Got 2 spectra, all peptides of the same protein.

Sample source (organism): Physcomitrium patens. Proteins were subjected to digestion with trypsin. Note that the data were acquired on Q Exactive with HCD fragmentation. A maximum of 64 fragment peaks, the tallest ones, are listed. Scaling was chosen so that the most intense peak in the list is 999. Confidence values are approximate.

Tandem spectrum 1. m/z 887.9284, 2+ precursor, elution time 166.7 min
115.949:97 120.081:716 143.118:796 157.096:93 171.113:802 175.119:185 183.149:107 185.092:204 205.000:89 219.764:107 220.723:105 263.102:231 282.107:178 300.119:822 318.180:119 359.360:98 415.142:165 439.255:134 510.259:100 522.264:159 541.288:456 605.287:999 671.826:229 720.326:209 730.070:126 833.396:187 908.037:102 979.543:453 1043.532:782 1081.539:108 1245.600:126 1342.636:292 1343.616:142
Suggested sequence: AVFDPSDPILDPM[Oxidation]WR (prob. 0.99)
Peak labels: 175.119 y1; 605.287 y4; 833.396 y6; 1043.532 y8; 522.264 y8 2+; 1245.600 y10; 1342.636 y11; 671.826 y11 2+; 171.113 b2; 318.180 b3; 541.288 y4-CH4SO; 143.118 a2; 157.096 int PS-CO; 185.092 int PS; 263.102 int FD; 282.107 int DPS-H2O; 300.119 int DPS; 439.255 int DPIL; 510.259 int PSDPI; 120.081 imm(F)

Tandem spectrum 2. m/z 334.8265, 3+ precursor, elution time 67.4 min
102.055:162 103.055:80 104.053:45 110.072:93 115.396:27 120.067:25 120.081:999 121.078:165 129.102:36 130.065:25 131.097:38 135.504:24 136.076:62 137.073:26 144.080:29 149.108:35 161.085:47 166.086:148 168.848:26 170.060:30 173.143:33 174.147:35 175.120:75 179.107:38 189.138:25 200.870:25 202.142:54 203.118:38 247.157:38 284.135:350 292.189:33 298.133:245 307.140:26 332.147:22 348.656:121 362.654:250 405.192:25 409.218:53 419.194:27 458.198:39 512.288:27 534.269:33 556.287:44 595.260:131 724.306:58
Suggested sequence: DREGHELF (prob. 0.90)
Peak labels: 166.086 y1; 458.198 b4; 595.260 b5; 298.133 b5 2+; 724.306 b6; 362.654 b6 2+; 419.194 b7 2+; 102.055 imm(E); 110.072 imm(H); 120.081 imm(F)

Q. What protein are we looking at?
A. Photosystem II CP47 reaction center protein (psbB, Q6YXM8).

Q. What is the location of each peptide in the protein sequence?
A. AVFDPSDPILDPMWR (43-57), DREGHELF (348-355).

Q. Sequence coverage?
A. 23 of 512 residues; coverage 4%.